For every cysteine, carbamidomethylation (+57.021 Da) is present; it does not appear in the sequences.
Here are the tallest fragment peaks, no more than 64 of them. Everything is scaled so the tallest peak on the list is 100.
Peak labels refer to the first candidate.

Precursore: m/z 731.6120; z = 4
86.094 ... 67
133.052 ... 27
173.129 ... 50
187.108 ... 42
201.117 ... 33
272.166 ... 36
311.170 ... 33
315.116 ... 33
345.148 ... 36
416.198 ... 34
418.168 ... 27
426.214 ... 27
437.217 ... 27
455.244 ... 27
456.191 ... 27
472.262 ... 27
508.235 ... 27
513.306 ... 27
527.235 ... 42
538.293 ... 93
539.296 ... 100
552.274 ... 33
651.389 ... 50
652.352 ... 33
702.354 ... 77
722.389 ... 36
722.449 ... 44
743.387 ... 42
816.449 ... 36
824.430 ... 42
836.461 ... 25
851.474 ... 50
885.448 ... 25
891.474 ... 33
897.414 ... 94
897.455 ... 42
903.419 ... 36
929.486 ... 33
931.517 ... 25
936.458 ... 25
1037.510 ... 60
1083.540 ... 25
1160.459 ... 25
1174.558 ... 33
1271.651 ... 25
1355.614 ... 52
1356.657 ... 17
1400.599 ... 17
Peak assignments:
imm L/I	86.094
a2	173.129
internal VCGT	418.168
y4	538.293
y5	651.389
y7	851.474
b9	929.486
y9	1037.510
y12	1355.614
b13	1356.657
Candidate: SLSVNTLDVLGPCLVCGTDAEAIYVTR
Reliability: highly likely, 90%
Alternative assignments: n/a
Elemental formula: C125H207N33O43S2; Calculated mass: 2922.4467 Da; Precursor mass error: -9.5 ppm; Explained intensity: 27%; Backbone bonds with an ion: 7 of 26; Source protein: Nucleoporin Nup43 (NUP43, Q8NFH3); Residues whose order the peaks leave open: S1-V9, L10-C13, L14-V15, C16-T18, D19-A20, E21-A22, Y24-R27

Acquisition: Origin (species): Homo sapiens. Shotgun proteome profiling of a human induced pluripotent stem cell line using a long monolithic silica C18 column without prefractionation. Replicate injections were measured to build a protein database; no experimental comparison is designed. Experimental condition: material: induced pluripotent stem cells; strain: 32R1-P32. Enzyme used for proteolysis: trypsin. Recorded on TripleTOF 5600.